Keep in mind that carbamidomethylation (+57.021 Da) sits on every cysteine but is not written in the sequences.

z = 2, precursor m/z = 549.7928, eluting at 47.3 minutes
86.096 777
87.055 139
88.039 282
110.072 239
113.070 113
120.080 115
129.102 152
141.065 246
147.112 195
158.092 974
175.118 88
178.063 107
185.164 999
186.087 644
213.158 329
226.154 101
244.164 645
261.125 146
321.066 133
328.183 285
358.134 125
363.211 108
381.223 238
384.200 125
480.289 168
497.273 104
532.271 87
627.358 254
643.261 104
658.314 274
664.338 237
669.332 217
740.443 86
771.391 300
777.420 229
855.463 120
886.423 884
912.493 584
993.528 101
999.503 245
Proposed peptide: VLDINDNAPK
Match probability: 0.99
Mods: none; Formula: C47H79N13O17; Explained intensity: 64%; Bond coverage: 6 of 9; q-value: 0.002; Neutral mass: 1097.571 Da
Peak annotations: 185.16: a2, 158.09: int. NA-CO, 886.42: y8, 86.10: L/I immonium, 244.16: y2, 186.09: int. NA, 213.16: b2, 771.39: y7, 328.18: b3, 88.04: D immonium, 658.31: y6, 999.50: y9, 147.11: y1, 129.10: y1-H2O, 87.06: N immonium, 226.15: y2-H2O

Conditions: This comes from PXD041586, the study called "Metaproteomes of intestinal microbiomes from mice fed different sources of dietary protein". The sample: strain: C57BL/6J; material: feces; treatment: 20% casein protein diet. The proteins underwent trypsin digestion. Fragment spectra were generated by HCD and measured on Q Exactive HF.